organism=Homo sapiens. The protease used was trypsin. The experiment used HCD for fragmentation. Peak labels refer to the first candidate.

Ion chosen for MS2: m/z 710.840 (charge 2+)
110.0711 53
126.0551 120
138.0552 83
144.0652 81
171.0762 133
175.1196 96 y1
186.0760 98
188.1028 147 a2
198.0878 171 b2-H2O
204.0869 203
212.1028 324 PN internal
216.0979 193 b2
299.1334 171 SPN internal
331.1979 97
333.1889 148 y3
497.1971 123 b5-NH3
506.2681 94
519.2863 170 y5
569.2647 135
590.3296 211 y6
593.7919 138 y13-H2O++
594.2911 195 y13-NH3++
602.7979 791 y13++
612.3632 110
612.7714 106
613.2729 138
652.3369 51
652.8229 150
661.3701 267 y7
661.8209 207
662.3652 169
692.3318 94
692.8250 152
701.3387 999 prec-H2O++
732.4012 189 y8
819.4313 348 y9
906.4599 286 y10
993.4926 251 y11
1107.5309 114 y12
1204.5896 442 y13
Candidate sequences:
#1 QSPNSSSAAASVASR at M+1 (prob. 90%)
PTMs: none
Backbone bonds with an ion: 11 of 14
Organism: Homo sapiens
Order not shown by the fragments: Q1-S2, S11-V12, A13-S14